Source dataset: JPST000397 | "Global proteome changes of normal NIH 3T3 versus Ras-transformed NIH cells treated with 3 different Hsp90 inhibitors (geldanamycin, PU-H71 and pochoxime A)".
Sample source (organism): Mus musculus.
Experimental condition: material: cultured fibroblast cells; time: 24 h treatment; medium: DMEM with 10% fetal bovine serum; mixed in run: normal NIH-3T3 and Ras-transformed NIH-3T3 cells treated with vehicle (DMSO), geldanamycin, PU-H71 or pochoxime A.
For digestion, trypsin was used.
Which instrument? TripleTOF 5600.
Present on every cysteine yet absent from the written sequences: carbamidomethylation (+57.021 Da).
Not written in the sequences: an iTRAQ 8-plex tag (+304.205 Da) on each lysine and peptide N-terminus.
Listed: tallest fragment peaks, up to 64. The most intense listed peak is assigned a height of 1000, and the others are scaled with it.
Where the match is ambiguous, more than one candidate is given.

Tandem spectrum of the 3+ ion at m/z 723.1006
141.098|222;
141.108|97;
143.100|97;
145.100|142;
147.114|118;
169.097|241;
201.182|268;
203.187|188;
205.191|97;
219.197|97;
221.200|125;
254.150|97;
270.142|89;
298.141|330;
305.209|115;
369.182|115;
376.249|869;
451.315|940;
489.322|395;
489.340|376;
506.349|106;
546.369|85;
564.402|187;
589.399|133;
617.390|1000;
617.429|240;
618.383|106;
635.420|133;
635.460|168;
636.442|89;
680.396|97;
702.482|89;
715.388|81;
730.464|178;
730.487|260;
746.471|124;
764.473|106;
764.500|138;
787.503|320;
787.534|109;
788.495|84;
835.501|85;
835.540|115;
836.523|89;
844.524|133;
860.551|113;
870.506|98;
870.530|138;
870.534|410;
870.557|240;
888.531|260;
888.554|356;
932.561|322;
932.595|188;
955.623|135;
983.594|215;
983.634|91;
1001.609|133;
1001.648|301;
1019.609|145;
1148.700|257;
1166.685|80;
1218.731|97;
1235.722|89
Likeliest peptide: ALQLGTLFSPAEALK
Chance of being right: 99%
Mods: only the fixed ones; Elemental formula: C86[13C]14H167N23[15N]2O27; Theoretical neutral mass: 2166.2874 Da; Error: -3.4 ppm; Cleavages seen: 12 of 14; Stretches of unproven order: P10-A11, E12-A13
Identified fragments: 451.315 -> y1; 564.402 -> y2; 764.473 -> y4; 932.561 -> y6; 1019.609 -> y7; 1166.685 -> y8; 376.249 -> b1; 489.340 -> b2; 617.390 -> b3; 730.487 -> b4; 787.503 -> b5; 888.554 -> b6; 1001.648 -> b7; 1148.700 -> b8; 1235.722 -> b9; 617.429 -> y3-H2O; 746.471 -> y4-H2O; 1001.609 -> y7-H2O; 870.534 -> b6-H2O; 983.634 -> b7-H2O; 589.399 -> a3; 702.482 -> a4; 860.551 -> a6; 169.097 -> PA internal; 298.141 -> PAE internal